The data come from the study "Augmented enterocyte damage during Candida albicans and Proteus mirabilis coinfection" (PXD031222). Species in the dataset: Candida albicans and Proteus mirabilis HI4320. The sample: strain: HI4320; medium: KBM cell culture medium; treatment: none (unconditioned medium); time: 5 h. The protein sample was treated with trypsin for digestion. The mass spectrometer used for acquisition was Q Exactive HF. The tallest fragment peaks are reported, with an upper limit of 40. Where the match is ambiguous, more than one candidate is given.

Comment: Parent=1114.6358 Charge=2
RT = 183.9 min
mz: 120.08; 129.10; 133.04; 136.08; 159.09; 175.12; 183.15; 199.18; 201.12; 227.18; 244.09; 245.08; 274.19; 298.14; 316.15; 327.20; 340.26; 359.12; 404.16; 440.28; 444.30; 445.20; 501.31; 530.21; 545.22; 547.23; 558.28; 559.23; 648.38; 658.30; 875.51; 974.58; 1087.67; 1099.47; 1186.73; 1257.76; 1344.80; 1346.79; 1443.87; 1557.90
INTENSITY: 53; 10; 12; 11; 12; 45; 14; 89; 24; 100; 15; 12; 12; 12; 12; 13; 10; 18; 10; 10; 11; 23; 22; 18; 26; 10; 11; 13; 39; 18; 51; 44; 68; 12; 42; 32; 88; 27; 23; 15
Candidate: IILSDENVSAVLVNIFGGIVR [99%]
Calculated monoisotopic mass: 2227.2576 Da
Backbone bonds with an ion: 15 of 20
From protein: Succinate--CoA ligase [ADP-forming] subunit beta (sucC, B4ESR1)
Taxon: Proteus mirabilis
Precursor neutral mass: 2227.257 Da
Stretches of unproven order: S4-E6, N14-I15, G18-I19
What each peak is:
175.12,y1
274.19,y2
444.30,y4
501.31,y5
648.38,y6
875.51,y8
974.58,y9
1087.67,y10
1186.73,y11
1257.76,y12
1344.80,y13
1443.87,y14
1557.90,y15
227.18,b2
340.26,b3
199.18,a2
201.12,int(LS)
244.09,int(EN)
245.08,int(DE)
298.14,int(LSD-H2O)
316.15,int(LSD)
327.20,int(LVN)
359.12,int(DEN)
440.28,int(LVNI)
445.20,int(LSDE)
120.08,immonium F